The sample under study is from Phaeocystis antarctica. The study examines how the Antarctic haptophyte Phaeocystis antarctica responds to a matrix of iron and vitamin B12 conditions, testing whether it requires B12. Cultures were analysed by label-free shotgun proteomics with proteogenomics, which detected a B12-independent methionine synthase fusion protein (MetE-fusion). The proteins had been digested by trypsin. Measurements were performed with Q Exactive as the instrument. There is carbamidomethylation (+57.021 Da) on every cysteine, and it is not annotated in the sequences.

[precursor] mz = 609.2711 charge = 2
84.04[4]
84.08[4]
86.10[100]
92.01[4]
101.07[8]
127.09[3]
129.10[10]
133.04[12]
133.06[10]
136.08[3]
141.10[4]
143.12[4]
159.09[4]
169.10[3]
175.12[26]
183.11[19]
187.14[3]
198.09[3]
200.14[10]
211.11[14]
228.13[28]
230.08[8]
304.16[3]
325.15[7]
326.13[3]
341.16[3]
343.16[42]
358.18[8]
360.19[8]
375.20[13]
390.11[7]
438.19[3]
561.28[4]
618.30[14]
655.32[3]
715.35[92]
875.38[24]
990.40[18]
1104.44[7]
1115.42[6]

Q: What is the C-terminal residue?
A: Arginine, symbol R.

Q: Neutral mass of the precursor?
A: It is 1216.528 Da, since (m/z − 1.00728) × 2 gives that value.

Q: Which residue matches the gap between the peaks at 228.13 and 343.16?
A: Peak-to-peak difference 115.03; matches aspartate (D), residue mass 115.03.

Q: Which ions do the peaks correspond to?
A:
175.12 → y_1
304.16 → y_2
375.20 → y_3
561.28 → y_4
618.30 → y_5
715.35 → y_6
358.18 → y_6++
875.38 → y_7
438.19 → y_7++
990.40 → y_8
1104.44 → y_9
228.13 → b_2
343.16 → b_3
211.11 → b_2-NH3
325.15 → b_3-H2O
326.13 → b_3-NH3
200.14 → a_2
230.08 → internal-ND
341.16 → internal-PGW
390.11 → internal-NDC
84.04 → immonium E-H2O
86.10 → immonium L/I
133.04 → immonium C(cam)
159.09 → immonium W

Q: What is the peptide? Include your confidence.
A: LNDCPGWAER
Estimated confidence: 99%

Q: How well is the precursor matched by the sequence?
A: Error in ppm: -1.5 (calculated m/z 609.2720).

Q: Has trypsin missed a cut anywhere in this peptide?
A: The peptide contains none.

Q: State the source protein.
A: ShKT domain-containing protein (PANT1444_LOCUS8995, A0A7S0EJK6), residues 152 to 161; number of other genes with the same peptide: 1.

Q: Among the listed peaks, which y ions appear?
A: y1, y2, y3, y4, y5, y6, y7, y8 and y9.